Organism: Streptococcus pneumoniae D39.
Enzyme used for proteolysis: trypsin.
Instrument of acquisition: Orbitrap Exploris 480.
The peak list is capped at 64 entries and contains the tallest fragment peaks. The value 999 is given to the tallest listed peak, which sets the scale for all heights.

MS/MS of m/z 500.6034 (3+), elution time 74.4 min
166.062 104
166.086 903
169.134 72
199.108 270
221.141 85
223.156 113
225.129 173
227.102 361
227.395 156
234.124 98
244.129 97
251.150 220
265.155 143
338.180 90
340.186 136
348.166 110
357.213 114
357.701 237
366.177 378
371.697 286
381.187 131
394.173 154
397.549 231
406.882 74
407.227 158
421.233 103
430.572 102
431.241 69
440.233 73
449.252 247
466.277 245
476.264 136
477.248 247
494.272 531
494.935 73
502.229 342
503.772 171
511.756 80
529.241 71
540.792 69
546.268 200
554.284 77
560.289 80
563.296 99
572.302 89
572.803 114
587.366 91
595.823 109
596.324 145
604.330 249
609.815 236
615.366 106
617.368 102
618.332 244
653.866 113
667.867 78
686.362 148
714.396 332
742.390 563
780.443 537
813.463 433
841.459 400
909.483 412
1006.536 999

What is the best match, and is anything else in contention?
#1 KDIHPEYRPVVF, 99%

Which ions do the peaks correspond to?
y1 +F = 166.086, y2 +V = 265.155, y6 = 780.443, y7 +E = 909.483, y8 +P = 1006.536, y8^2+ = 503.772, y9^2+ +H = 572.302, y11^2+ +DI = 686.362, b2 +KD = 244.129, b3 +I = 357.213, b4 +H = 494.272, b10^2+ = 618.332, b11^2+ +V = 667.867, y9-H2O^2+ = 563.296, b2-NH3 = 227.102, b3-NH3 = 340.186, b4-H2O = 476.264, b4-NH3 = 477.248, b8-NH3^2+ = 511.756, b10-NH3^2+ = 609.815, a4 = 466.277, parent-NH3^3+ = 494.935, internal-IH-CO = 223.156, internal-IH = 251.150, internal-DIH = 366.177, internal-PEYR = 546.268, internal-PEYRPV = 742.390, y9^2+ iso1 = 572.803